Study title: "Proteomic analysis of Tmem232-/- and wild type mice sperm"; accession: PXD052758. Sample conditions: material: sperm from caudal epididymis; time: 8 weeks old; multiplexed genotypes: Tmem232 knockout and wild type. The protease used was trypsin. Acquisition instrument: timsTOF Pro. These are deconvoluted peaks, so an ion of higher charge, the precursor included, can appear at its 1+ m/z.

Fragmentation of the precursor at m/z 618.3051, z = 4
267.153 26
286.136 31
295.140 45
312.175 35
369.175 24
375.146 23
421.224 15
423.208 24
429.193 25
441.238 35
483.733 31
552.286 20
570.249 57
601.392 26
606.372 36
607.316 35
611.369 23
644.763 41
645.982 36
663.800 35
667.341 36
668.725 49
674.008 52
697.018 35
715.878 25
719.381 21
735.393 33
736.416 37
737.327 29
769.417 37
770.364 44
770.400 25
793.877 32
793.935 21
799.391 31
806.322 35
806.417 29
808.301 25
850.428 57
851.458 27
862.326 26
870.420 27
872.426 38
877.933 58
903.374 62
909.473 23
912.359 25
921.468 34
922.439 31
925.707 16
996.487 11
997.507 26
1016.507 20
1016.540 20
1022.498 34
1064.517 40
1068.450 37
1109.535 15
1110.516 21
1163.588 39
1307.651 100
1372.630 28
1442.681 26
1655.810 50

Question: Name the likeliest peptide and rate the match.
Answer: FFASPQKEEVPTSTADYIFHR - 0.99

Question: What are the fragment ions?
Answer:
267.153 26 a2
286.136 31 n/a
295.140 45 b2
312.175 35 y2
369.175 24 n/a
375.146 23 n/a
421.224 15 n/a
423.208 24 n/a
429.193 25 n/a
441.238 35 y3-H2O
483.733 31 n/a
552.286 20 n/a
570.249 57 n/a
601.392 26 n/a
606.372 36 n/a
607.316 35 n/a
611.369 23 n/a
644.763 41 n/a
645.982 36 n/a
663.800 35 n/a
667.341 36 n/a
668.725 49 n/a
674.008 52 n/a
697.018 35 n/a
715.878 25 n/a
719.381 21 n/a
735.393 33 y5
736.416 37 n/a
737.327 29 n/a
769.417 37 n/a
770.364 44 n/a
770.400 25 n/a
793.877 32 n/a
793.935 21 n/a
799.391 31 n/a
806.322 35 n/a
806.417 29 b7
808.301 25 n/a
850.428 57 y6
851.458 27 n/a
862.326 26 n/a
870.420 27 n/a
872.426 38 n/a
877.933 58 n/a
903.374 62 n/a
909.473 23 n/a
912.359 25 n/a
921.468 34 y7
922.439 31 n/a
925.707 16 n/a
996.487 11 n/a
997.507 26 n/a
1016.507 20 n/a
1016.540 20 n/a
1022.498 34 y8
1064.517 40 b9
1068.450 37 n/a
1109.535 15 y9
1110.516 21 n/a
1163.588 39 b10
1307.651 100 y11
1372.630 28 n/a
1442.681 26 n/a
1655.810 50 n/a

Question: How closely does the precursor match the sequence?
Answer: Against the calculated m/z of 618.3064, the error is -2.1 ppm.

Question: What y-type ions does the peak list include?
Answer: y2, y5, y6, y7, y8, y9 and y11.

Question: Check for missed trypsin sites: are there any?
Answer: 1 left uncut: after K7.